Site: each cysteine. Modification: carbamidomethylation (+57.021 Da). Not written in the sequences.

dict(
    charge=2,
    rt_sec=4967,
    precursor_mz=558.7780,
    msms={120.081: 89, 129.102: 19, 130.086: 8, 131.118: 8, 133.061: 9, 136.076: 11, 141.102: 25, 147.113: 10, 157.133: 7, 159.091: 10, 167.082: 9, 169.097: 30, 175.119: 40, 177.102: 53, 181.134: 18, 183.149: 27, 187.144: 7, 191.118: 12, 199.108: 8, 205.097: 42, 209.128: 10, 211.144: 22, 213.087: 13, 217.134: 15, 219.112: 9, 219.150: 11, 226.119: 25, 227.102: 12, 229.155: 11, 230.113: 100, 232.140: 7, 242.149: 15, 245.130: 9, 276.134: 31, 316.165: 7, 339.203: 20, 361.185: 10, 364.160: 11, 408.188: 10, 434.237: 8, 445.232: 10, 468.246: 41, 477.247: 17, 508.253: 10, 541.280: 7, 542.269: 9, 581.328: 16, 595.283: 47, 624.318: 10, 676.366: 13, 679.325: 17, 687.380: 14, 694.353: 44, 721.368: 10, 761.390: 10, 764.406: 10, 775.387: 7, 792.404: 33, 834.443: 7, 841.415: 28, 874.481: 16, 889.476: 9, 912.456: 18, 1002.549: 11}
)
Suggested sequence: GFAFVSFADR
Confidence: 99%
Other candidates: none close
Modified residues: none | Chemical formula: C53H73N13O14 | Mass error: +1.3 ppm | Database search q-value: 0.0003 | Precursor neutral mass: 1115.541 Da | Order not shown by the fragments: G1-F2, A8-D9
Ion assignments: [(120.081, "F immonium"), (177.102, "a2"), (595.283, "y5"), (694.353, "y6"), (205.097, "b2"), (175.119, "y1"), (276.134, "b3"), (841.415, "y7"), (912.456, "y8"), (361.185, "y3"), (508.253, "y4")]

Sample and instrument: The sample is from Sporothrix sp. Digestion was done with trypsin. Acquisition: HCD on Orbitrap Exploris 480.